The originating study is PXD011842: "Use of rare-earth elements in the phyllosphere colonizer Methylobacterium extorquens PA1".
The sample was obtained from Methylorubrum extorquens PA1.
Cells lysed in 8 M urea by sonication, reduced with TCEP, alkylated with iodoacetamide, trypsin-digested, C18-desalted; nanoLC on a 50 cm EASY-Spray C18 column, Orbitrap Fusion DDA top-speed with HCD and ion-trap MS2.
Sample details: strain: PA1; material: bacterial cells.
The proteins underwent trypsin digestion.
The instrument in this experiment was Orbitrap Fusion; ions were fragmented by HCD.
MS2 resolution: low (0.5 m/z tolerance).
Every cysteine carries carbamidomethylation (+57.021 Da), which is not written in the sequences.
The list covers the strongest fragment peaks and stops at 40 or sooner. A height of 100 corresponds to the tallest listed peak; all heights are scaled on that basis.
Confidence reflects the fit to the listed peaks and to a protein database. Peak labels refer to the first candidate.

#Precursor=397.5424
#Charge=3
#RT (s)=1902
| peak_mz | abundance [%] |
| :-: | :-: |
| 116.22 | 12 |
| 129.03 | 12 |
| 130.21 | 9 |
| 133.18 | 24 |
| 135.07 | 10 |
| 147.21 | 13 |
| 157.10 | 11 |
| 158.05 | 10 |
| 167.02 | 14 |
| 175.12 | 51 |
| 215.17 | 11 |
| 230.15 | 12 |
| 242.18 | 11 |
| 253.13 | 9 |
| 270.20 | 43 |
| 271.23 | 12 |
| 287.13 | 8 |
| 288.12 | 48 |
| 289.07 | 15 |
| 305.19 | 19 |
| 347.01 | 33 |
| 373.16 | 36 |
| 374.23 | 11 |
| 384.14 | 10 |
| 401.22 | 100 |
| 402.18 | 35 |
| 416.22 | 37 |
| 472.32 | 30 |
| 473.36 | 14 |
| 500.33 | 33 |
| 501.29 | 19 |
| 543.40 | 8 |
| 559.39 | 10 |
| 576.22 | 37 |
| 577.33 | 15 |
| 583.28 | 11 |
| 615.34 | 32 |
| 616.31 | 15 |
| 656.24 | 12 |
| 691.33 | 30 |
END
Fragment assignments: {"129.03": "a1", "157.10": "y1-H2O", "175.12": "y1", "253.13": "b2-NH3", "270.20": "b2", "288.12": "y2", "373.16": "a3", "401.22": "b3", "402.18": "b3 M+1", "416.22": "y3", "500.33": "b4", "576.22": "y4", "577.33": "y4 M+1", "615.34": "b5", "616.31": "b5 M+1", "691.33": "y5"}
ID: RLMVDCQLR
Confidence: secure, 99%
Alternatives: none close
Chemical formula: C48H87N17O14S2
Theoretical neutral mass: 1189.6060 Da
Error: -0.5 ppm
Matched intensity: 62%
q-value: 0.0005
Observed mass: 1189.605 Da
Residues the ladder does not order: R1-L2